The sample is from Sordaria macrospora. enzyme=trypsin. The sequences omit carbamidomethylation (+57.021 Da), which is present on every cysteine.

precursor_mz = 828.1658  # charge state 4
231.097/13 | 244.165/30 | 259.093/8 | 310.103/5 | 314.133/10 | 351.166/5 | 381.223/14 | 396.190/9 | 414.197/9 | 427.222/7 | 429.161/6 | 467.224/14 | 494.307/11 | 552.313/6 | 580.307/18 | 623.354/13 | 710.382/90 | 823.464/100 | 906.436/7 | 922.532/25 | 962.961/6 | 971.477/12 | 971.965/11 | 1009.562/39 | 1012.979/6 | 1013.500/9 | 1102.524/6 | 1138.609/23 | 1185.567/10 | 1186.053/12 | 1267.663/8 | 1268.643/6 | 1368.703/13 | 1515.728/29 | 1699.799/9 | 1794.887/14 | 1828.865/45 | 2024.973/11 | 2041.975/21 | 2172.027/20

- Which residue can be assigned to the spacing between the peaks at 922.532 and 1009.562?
  That is a gap of 87.030, so it matches serine (S) (residue mass 87.032).

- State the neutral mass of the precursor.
  3308.634 Da, found by subtracting 1.00728 from the m/z and multiplying the difference by 4.

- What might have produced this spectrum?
  EGLNPDKKFEVEEPSEITEESVLSELHPK (99%)

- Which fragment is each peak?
  y2 = 244.165, y3 = 381.223, y4 = 494.307, y5 = 623.354, y6 = 710.382, y7 = 823.464, y8 = 922.532, y9 = 1009.562, y10 = 1138.609, y11 = 1267.663, y12 = 1368.703, y16 = 1794.887, b4 = 414.197, b13 = 1515.728, b15 = 1699.799, b16 = 1828.865, b17(2+) = 971.477, b19 = 2172.027, b4-18 = 396.190, b17-17(2+) = 962.961, b18-18 = 2024.973, b18-18(2+) = 1012.979, b21-17(2+) = 1186.053, int. TE = 231.097, int. EE = 259.093, int. EPS = 314.133, int. SELH = 467.224

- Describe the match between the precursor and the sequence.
  The deviation from the calculated m/z of 828.1648 is +1.2 ppm.

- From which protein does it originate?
  Twinfilin (SMACR_05307, A0A8S8ZSN1), residues 295 to 323.

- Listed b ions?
  b4, b13, b15, b16, b17 and b19.

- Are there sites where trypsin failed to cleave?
  Number missed: 2, directly after K7 and K8.